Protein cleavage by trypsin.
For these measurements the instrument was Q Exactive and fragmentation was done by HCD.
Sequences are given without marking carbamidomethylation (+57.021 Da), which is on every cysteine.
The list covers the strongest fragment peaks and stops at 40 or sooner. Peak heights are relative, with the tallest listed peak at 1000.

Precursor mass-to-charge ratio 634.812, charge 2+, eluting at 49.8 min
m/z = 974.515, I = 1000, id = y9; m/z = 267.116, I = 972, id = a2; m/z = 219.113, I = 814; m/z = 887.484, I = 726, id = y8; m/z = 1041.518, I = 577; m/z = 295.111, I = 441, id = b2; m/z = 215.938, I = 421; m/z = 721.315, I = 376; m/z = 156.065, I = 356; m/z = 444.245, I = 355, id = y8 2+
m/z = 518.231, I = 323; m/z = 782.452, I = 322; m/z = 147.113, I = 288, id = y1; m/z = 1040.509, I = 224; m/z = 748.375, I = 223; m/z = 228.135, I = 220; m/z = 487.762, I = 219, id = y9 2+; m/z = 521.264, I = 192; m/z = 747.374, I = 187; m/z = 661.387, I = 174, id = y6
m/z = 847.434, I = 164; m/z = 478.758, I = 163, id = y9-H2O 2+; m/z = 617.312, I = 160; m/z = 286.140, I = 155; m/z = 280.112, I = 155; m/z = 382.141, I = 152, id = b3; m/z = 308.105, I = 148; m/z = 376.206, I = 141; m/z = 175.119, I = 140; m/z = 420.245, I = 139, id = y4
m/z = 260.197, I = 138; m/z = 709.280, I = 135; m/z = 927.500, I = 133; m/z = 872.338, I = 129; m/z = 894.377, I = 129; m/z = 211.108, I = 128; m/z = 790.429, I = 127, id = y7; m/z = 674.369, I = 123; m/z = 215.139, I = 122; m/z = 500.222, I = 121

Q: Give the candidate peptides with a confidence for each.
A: YMSPEQLSSVK
Confidence: 0.99
Also possible: nothing close